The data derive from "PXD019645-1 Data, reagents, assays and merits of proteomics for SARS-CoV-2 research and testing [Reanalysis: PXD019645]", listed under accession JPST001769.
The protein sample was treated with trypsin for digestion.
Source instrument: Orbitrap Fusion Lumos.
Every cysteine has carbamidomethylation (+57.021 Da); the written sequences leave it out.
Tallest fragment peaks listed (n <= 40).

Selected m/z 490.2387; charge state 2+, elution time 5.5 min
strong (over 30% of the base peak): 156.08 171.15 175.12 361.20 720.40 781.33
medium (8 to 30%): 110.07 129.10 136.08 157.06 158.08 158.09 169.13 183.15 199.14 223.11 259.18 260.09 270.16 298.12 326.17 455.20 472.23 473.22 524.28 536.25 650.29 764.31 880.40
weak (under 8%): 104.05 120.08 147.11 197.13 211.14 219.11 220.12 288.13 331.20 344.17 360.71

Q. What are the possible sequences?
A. VVMNTMER - confident

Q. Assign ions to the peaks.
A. {"immonium M": 104.05, "y1-NH3": 158.09, "a2": 171.15, "y1": 175.12, "b2": 199.14, "y4": 536.25, "y5": 650.29, "y6-NH3": 764.31, "y6": 781.33, "y7": 880.40}

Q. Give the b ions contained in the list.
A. b2.

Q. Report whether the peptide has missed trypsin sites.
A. None.

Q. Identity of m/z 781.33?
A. m/z 781.33 is y6: the last 6 residues (MNTMER), charge 1+.

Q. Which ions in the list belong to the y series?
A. y1, y4, y5, y6 and y7.